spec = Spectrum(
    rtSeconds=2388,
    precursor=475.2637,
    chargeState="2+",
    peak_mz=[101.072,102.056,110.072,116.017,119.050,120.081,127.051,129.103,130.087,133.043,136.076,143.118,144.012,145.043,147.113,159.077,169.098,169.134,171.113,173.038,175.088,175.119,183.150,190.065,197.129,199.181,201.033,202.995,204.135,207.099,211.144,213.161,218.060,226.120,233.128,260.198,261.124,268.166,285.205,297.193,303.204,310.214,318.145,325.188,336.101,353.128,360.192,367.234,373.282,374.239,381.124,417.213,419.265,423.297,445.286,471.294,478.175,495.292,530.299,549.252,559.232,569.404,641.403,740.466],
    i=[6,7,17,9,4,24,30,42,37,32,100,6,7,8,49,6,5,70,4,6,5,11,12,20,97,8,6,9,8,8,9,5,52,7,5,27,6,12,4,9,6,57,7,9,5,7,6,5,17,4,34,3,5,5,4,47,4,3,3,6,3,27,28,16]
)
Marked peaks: y1-H2O = 129.103, y1-NH3 = 130.087, a1 = 133.043, imm(Y) = 136.076, y1 = 147.113, a2 = 190.065, b2 = 218.060, y2 = 260.198, y5(2+) = 285.205, GYP internal = 318.145, a3 = 353.128, YPV internal = 360.192, y3 = 373.282, b3 = 381.124, GYPV internal = 417.213, PVII internal = 423.297, b4 = 478.175, b5-H2O = 559.232, y5 = 569.404
First choice: C[Carbamidomethyl]GYPVIIK
Posterior probability: 99%
Modified residues: carbamidomethylation on C1
Chemical formula: C44H72N10O11S
Explained intensity: 43%
Bond coverage: 6 of 7
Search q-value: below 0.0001
Order not shown by the fragments: C1-G2
Apparently also in the isolation window: LPVAVPAGVK, charge 2, m/z 475.81; its peaks: b2 = 211.144, y3 = 303.204, b3 = 310.214, y4 = 374.239, y5 = 471.294, y7 = 641.403, y8 = 740.466

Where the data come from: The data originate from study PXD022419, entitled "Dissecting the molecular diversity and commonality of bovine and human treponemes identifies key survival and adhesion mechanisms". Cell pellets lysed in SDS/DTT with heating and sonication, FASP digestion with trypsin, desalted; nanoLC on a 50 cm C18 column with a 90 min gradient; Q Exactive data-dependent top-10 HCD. Sample details: material: cell pellet. Proteins were digested with trypsin. Measured on Q Exactive.